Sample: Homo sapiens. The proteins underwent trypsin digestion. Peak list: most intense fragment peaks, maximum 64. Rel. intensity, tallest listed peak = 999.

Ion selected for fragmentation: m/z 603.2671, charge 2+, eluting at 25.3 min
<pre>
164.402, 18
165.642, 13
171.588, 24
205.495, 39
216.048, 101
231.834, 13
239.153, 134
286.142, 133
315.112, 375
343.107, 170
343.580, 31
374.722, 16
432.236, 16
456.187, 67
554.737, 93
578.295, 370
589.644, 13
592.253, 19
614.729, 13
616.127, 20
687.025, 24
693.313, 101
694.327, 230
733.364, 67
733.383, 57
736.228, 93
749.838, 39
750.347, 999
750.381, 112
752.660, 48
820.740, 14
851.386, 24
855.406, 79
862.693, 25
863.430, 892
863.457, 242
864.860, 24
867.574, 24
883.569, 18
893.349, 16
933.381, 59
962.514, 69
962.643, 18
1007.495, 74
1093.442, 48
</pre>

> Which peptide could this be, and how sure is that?
Y[+79.9663]VLGDTAMQK (firm, 99%)

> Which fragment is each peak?
m/z 286.14: LGD internal
m/z 315.11: a2+
m/z 343.11: b2+
m/z 456.19: b3+
m/z 578.30: y5+
m/z 693.31: y6+
m/z 750.35: y7+
m/z 863.43: y8+
m/z 962.51: y9+

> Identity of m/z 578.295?
The signal at m/z 578.295 corresponds to y5+, namely the last 5 residues (TAMQK), charge 1+.

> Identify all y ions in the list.
y5, y6, y7, y8 and y9.

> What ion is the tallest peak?
The signal at m/z 750.347 corresponds to y7+, namely the last 7 residues (GDTAMQK), charge 1+.

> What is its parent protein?
Ubiquitin-like modifier-activating enzyme 6 (UBA6, A0AVT1), residues 49 to 58.